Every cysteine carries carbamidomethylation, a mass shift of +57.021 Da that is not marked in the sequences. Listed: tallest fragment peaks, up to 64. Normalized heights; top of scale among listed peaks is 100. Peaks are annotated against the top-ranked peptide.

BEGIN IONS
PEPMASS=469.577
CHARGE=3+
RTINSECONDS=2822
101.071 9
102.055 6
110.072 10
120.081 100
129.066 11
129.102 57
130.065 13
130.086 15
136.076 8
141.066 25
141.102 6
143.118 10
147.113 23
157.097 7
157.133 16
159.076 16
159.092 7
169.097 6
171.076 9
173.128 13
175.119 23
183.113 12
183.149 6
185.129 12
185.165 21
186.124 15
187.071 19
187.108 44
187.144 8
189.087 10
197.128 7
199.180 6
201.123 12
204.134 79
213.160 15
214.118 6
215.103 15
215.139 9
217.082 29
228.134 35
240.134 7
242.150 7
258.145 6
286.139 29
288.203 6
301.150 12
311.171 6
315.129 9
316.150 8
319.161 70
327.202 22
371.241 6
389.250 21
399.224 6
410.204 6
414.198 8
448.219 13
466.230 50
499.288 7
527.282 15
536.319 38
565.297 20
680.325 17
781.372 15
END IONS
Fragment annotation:
- 147.113: y1 +K
- 204.134: y2 +G
- 319.161: y3 +N[Deamidated]
- 466.230: y4 +F
- 565.297: y5 +V
- 680.325: y6 +D
- 781.372: y7 +T
- 187.071: b2 +AD
- 286.139: b3 +V
- 399.224: b4 +L
- 527.282: b6 +AG
- 129.102: y1-H2O
- 130.086: y1-NH3
- 186.124: y2-H2O
- 187.108: y2-NH3
- 301.150: y3-H2O
- 448.219: y4-H2O
- 159.076: a2
- 258.145: a3
- 499.288: a6
- 101.071: int. AG-CO
- 129.066: int. AG
- 157.097: int. GV
- 157.133: int. LA-CO
- 173.128: int. VT-CO
- 183.113: int. VT-H2O
- 185.129: int. LA
- 185.165: int. VL-CO
- 189.087: int. TD-CO
- 201.123: int. VT
- 213.160: int. VL
- 215.103: int. DV
- 217.082: int. TD
- 228.134: int. AGV
- 242.150: int. LAG
- 316.150: int. VTD
- 120.081: immonium F
Peptide: ADVLAGVTDVFN[Deamidated]GK, 0.99
Calculated mass: 1405.7089 Da
Backbone bonds with an ion: 11 of 13
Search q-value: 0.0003
From protein: Peptidyl-prolyl cis-trans isomerase (fkpA, B6EPR0)
Location: 85-98
Measured neutral mass: 1405.709 Da
Order not fixed by the main ion series: A1-D2, A5-G6

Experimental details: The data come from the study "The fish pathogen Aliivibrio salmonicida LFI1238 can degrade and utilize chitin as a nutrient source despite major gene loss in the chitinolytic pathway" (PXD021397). Sample from Aliivibrio salmonicida LFI1238. The protease used was trypsin. Setup: Q Exactive, HCD.